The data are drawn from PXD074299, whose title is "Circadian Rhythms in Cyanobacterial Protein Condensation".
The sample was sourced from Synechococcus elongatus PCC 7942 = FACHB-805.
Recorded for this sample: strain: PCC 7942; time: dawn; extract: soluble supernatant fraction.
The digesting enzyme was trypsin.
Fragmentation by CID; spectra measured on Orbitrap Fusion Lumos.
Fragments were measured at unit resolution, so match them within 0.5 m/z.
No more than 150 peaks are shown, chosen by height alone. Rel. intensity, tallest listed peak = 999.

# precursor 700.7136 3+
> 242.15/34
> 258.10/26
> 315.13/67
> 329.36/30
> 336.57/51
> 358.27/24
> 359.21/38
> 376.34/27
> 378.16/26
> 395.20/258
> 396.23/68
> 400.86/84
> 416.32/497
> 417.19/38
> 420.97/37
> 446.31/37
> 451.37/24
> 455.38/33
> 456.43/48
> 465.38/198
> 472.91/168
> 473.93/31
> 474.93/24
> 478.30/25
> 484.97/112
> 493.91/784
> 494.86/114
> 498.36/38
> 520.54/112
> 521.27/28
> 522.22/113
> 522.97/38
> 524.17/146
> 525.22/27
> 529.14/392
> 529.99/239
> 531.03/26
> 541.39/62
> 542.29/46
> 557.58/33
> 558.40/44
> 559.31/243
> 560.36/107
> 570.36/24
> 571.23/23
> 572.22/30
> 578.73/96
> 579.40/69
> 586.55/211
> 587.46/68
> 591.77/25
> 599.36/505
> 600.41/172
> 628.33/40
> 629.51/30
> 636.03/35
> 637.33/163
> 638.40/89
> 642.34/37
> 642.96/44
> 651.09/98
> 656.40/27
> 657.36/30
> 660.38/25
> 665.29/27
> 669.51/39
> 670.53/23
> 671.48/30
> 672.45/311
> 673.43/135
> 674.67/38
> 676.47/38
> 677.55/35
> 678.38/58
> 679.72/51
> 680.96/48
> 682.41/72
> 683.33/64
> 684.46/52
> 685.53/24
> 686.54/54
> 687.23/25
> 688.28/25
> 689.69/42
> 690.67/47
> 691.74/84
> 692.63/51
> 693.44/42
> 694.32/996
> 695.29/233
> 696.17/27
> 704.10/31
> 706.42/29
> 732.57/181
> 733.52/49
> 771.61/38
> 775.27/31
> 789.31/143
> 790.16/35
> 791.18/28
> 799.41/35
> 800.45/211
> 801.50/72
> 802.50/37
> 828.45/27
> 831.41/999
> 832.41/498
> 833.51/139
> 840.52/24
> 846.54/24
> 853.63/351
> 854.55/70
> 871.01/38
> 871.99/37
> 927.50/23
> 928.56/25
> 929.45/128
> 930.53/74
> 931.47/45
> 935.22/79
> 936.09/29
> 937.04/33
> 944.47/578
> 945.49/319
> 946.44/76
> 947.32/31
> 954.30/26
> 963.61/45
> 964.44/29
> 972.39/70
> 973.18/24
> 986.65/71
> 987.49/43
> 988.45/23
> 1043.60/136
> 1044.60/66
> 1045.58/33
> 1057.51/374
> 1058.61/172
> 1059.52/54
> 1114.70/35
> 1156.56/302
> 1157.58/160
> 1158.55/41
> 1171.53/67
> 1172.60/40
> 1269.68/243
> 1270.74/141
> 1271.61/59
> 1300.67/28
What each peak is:
395.20	y3 +YGR
524.17	y4 +E
637.33	y5 +L
694.32	y6 +G
831.41	y7 +H
416.32	y7++
944.47	y8 +I
472.91	y8++
1043.60	y9 +V
522.22	y9++
1171.53	y11 +GA
586.55	y11++
1300.67	y12 +E
651.09	y12++
359.21	b1 +[TMT6plex]-E
446.31	b2 +S
559.31	b3 +I
672.45	b4 +L
800.45	b5 +Q
400.86	b5++
929.45	b6 +E
465.38	b6++
493.91	b7++ +G
1057.51	b8 +A
529.14	b8++
1156.56	b9 +V
578.73	b9++
1269.68	b10 +I
732.57	b12++ +HG
789.31	b13++ +L
853.63	b14++ +E
396.23	y3 M+1
525.22	y4 M+1
560.36	b3 M+1
638.40	y5 M+1
673.43	b4 M+1
695.29	y6 M+1
801.50	b5 M+1
832.41	y7 M+1
930.53	b6 M+1
945.49	y8 M+1
1044.60	y9 M+1
1058.61	b8 M+1
1157.58	b9 M+1
1172.60	y11 M+1
1270.74	b10 M+1
Possible identities:
  [TMT6plex]-ESILQEGAVIHGLEYGR (99%)
Monoisotopic mass: 2099.1214 Da | Mass error: -1.2 ppm | Explained intensity: 68% | Precursor neutral mass: 2099.119 Da